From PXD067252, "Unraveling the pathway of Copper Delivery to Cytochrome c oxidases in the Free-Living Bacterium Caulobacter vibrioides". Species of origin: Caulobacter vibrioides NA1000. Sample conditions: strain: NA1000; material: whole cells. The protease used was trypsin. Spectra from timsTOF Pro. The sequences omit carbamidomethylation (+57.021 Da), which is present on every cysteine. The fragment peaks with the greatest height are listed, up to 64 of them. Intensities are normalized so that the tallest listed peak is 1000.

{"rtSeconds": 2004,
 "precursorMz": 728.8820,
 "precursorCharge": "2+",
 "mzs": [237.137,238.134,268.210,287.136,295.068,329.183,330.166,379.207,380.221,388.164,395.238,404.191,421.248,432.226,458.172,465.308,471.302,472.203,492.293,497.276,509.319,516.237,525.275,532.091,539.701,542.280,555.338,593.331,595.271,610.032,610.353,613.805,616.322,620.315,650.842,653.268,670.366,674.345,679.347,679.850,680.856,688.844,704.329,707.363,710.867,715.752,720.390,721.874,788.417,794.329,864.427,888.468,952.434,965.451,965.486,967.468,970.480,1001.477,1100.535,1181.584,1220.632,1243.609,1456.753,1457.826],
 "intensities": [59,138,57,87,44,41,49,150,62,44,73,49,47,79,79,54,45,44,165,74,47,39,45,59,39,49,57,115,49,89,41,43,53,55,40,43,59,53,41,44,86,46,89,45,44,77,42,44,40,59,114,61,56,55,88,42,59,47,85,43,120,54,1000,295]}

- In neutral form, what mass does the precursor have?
  By the relation M = (m/z − 1.00728) × 2, M is 1455.749 Da.

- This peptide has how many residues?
  The peptide has 14 residues.

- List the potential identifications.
  VHAAITSAIEGMTR (99%)

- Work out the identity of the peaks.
  1456.753 [precursor], 492.293 [b5], 379.207 [b4], 1220.632 [y12], 593.331 [b6], 864.427 [y8], 965.486 [y9], 497.276 [b10++], 237.137 [b2], 679.850 [y13++ isotope], 1181.584 [b12], 679.347 [y13++]

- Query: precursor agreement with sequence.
  The mass error is -0.7 ppm, as the calculated m/z is 728.8825.